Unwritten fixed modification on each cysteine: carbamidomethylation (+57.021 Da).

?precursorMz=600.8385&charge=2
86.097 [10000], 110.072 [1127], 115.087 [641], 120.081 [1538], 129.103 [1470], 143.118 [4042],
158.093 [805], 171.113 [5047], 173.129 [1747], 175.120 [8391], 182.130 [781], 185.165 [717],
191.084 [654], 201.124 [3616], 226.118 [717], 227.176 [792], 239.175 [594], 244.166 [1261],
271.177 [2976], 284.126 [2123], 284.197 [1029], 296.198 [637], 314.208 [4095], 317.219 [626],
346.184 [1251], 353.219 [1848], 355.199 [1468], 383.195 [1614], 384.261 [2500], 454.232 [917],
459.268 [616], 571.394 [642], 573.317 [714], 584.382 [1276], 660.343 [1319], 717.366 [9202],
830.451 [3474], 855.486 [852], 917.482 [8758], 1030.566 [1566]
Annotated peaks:
175.12	y1
346.18	y3
459.27	y4
573.32	y5
660.34	y6
717.37	y7
830.45	y8
917.48	y9
1030.57	y10
171.11	b2
284.20	b3
158.09	y1-NH3
353.22	b4-H2O
143.12	a2
173.13	int. IS-CO
201.12	int. IS
296.20	int. ISL-H2O
314.21	int. ISL
86.10	imm L/I
Leading candidate: AVISLGSNLGNR (prob. 99%)
Modifications: none
Precursor mass error: +0.2 ppm
Intensity explained: 73%
Source protein: 2-amino-4-hydroxy-6-hydroxymethyldihydropteridine diphosphokinase (folK, A0ABY3Z321)
Position in protein: 32-43
Measured neutral mass: 1199.662 Da

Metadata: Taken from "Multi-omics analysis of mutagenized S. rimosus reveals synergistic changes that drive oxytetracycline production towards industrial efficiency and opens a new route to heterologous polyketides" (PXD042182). The sample comes from Streptomyces rimosus subsp. rimosus. The proteins had been digested by trypsin. Note that the instrument was Q Exactive HF. Where isotope peaks gave a fragment's charge, it was converted to its singly charged m/z.